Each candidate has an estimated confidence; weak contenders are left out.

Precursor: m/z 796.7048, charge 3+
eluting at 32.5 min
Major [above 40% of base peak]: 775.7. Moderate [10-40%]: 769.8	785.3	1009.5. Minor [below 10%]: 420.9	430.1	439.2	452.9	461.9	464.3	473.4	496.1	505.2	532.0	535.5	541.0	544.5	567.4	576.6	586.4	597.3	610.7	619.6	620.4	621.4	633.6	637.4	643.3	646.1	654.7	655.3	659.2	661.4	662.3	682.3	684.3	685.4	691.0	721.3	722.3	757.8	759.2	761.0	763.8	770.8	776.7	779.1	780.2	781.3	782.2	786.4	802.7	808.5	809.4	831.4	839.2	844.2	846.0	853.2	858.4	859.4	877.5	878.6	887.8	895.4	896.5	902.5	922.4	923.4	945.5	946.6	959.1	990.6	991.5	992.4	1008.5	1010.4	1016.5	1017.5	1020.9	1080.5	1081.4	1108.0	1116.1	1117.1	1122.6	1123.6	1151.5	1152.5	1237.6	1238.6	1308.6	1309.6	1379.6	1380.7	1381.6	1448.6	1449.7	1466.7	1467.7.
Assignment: (+229.16)-ENSTFSINDAASHTSTM(+15.99)SSR (confident, 99%)
Formula: C93[13C]4H155N28[15N]O39S | Error: +2.7 ppm | Protein: Signal-induced proliferation-associated 1-like protein 1 (SIPA1L1, O43166) | Protein positions: 1410-1429 | Protein's organism: Homo sapiens | Stretches of unproven order: E1-N2, S3-T4, N8-D9, S15-T16, M17-R20
Assigned peaks:
- 785.3: y7
- 1009.5: y9
- 473.4: b2
- 808.5: b5
- 684.3: y6
- 1380.7: y13
- 496.1: y4
- 1010.4: y9 M+1
- 922.4: y8
- 895.4: b6
- 1237.6: b9
- 1080.5: y10
- 661.4: b4
- 1008.5: b7
- 877.5: b6-H2O
- 786.4: y7 M+1
- 923.4: y8 M+1
- 809.4: b5 M+1
- 1081.4: y10 M+1
- 1379.6: b11
- 1449.7: b12-NH3
- 1466.7: b12
- 685.4: y6 M+1
- 1381.6: y13 M+1
- 662.3: b4 M+1

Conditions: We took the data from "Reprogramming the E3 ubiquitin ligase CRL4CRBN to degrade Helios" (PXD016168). Origin (species): Homo sapiens. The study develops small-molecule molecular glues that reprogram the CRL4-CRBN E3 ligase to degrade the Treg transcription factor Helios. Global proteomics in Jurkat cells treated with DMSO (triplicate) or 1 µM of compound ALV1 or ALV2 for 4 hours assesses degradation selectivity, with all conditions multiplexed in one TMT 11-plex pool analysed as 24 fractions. Digestion enzyme: trypsin. Mass spectrometer Orbitrap Fusion Lumos, fragmentation CID. The fragment scans are low resolution (about ±0.5 m/z).